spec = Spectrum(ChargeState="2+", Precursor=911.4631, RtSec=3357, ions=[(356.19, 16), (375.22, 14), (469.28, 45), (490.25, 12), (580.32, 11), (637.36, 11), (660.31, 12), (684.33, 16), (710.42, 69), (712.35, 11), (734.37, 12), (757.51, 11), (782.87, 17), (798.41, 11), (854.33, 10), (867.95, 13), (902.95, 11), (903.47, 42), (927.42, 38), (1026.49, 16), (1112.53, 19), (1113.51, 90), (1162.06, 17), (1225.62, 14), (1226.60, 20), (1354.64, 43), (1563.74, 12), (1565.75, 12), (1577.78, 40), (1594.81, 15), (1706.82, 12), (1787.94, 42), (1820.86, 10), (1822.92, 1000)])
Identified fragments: 1112.53 y(10), 1225.62 y(11) +I, 1594.81 y(14) +QLQ, 356.19 b(3) +VQQ, 469.28 b(4) +L, 710.42 b(6) +QI, 1577.78 y(14)-NH3, 902.95 prec-NH3(2+)
Candidates:
1. VQQLQISVDQHGDNLK 90%
Chemical formula: C77H128N24O27 | Calculated monoisotopic mass: 1820.9381 Da | Error: -14.5 ppm | Explained intensity: 13% | Backbone bonds with an ion: 5 of 15 | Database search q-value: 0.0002 | Protein match: Keratin, type II cytoskeletal 4 (KRT4, P19013) | Location: 334-349 | Protein's organism: Homo sapiens | Measured neutral mass: 1820.912 Da | Stretches of unproven order: V1-Q2, S7-K16

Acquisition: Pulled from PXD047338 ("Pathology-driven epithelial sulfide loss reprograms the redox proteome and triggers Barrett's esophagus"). Taxonomy: Homo sapiens. Sample conditions: material: esophageal biopsy. The digestion used trypsin. Acquisition instrument: timsTOF Pro 2.